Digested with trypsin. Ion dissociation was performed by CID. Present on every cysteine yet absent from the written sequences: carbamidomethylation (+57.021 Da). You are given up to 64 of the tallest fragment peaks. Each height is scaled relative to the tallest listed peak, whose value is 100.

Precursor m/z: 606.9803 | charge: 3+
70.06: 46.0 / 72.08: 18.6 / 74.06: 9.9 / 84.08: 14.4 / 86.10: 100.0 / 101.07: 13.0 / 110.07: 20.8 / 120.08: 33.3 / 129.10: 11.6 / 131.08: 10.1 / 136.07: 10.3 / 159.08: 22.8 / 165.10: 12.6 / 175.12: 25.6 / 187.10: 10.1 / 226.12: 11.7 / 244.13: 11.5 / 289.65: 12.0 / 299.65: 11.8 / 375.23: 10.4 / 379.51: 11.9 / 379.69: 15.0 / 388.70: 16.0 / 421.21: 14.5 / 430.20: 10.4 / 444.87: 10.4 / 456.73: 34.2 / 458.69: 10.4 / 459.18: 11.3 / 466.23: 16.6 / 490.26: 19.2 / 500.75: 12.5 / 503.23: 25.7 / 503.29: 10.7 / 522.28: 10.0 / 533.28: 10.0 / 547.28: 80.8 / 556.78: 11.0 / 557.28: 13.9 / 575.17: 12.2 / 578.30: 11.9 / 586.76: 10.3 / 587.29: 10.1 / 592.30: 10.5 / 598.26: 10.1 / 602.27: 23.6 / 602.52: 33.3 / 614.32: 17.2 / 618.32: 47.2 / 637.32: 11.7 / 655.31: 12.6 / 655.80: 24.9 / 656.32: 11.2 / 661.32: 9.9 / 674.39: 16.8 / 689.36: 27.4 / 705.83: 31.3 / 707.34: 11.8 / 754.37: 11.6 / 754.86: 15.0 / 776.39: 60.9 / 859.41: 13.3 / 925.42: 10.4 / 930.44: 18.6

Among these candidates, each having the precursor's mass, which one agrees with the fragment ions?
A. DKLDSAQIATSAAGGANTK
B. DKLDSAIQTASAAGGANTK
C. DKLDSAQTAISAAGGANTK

Select C (DKLDSAQTAISAAGGANTK). b and y ions with a match: 9 for A, 8 for B and 11 for C.

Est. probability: 99%
What each peak is: y5 (490.26) | y6 +G (547.28) | y7 +A (618.32) | y8 +A (689.36) | y9 +S (776.39) | y9^2 (388.70) | b2 +DK (244.13) | b7^2 (379.69) | b8 +T (859.41) | b9 +A (930.44) | b10^2 +I (522.28) | b2-H2O (226.12) | b8-H2O^2 (421.21) | b9-H2O^2 (456.73) | b11-H2O^2 (556.78) | b11-NH3^2 (557.28) | b12-H2O^2 (592.30) | b14-H2O^2 (656.32) | internal-SA-CO (131.08) | internal-SA (159.08) | immonium L/I (86.10)